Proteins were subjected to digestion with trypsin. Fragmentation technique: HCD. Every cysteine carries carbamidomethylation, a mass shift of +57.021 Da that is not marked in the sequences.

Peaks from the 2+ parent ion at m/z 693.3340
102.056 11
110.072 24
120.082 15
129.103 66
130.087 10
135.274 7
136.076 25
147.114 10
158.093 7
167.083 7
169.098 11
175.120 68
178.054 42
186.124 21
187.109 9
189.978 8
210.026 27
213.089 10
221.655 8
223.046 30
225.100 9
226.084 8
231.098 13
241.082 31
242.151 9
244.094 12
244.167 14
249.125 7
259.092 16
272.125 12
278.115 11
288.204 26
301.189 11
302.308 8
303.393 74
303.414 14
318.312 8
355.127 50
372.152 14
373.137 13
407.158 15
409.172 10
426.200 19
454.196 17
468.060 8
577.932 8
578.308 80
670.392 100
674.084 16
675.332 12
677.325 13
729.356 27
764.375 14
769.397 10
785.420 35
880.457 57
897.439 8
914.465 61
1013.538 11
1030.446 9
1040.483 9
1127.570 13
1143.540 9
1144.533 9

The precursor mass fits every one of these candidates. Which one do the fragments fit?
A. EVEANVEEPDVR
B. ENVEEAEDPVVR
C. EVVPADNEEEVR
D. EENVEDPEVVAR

The answer is D.

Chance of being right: 0.99
What each peak is:
- a1, 102.056
- y1-NH3, 158.093
- y1, 175.120
- a2, 231.098
- b2-H2O, 241.082
- b2, 259.092
- b3-H2O, 355.127
- b3, 373.137
- b4-H2O, 454.196
- y6, 670.392
- y7, 785.420
- y8-NH3, 897.439
- y8, 914.465
- y9, 1013.538
- y10, 1127.570